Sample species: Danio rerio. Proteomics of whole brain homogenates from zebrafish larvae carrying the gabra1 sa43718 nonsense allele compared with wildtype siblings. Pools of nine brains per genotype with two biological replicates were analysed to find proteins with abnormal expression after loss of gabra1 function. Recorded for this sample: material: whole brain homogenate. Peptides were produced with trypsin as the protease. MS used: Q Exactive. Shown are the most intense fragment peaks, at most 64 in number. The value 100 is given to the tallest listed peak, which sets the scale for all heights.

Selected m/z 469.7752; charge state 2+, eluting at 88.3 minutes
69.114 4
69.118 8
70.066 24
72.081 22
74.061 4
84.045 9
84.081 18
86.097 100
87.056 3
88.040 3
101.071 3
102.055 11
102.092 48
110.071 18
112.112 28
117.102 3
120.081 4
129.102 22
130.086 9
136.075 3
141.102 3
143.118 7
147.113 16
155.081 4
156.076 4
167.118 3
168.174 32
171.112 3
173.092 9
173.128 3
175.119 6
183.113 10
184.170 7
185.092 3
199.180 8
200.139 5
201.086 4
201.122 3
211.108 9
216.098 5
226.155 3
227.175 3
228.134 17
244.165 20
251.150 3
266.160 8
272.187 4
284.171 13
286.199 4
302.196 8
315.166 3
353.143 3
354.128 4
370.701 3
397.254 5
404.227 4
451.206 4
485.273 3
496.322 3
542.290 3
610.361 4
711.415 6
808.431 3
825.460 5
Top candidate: LNTNVLHK
Estimated confidence: confident
Also possible: none
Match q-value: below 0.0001; Measured neutral mass: 937.536 Da
Fragment matches: 147.113 -> y1; 284.171 -> y2; 397.254 -> y3; 496.322 -> y4; 610.361 -> y5; 711.415 -> y6; 825.460 -> y7; 228.134 -> b2; 542.290 -> b5; 129.102 -> y1-H2O; 130.086 -> y1-NH3; 266.160 -> y2-H2O; 808.431 -> y7-NH3; 404.227 -> y7-H2O^2; 211.108 -> b2-NH3; 200.139 -> a2; 315.166 -> int. TNV; 72.081 -> imm V; 74.061 -> imm T; 84.081 -> imm K-NH3; 86.097 -> imm L/I; 87.056 -> imm N; 110.071 -> imm H